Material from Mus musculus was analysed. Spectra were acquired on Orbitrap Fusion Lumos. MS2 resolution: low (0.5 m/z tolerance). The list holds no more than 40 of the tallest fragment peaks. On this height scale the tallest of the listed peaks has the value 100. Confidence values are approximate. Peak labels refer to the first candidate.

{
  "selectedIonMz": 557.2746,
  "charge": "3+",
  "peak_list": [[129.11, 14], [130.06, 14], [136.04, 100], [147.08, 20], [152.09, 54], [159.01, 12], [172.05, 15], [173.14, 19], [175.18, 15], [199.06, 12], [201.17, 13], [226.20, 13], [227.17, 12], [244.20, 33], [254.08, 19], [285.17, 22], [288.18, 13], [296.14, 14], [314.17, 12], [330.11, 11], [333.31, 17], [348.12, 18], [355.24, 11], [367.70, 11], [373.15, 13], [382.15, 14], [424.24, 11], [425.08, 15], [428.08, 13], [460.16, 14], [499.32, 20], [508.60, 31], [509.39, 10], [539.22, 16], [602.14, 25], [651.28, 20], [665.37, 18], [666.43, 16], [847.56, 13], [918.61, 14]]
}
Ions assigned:
147.08 y1
152.09 y2^2+
499.32 y4
382.15 y6^2+
159.01 b2
314.17 b7^2+
129.11 y1-H2O
665.37 y6-H3PO4
254.08 b3-H2O
539.22 b6-NH3
244.20 a3
Best match: ASIGNIALS[+79.9663]PS[+79.9663]PVRK
Confidence: 99%
Modifications: phosphorylation on S9 and phosphorylation on S11
Formula: C66H118N20O26P2
Intensity explained: 31%
Backbone bonds with an ion: 6 of 14
Taxon: Mus musculus
Residues whose order the peaks leave open: A1-S2, I3-A7, L8-S9, P10-S11, P12-V13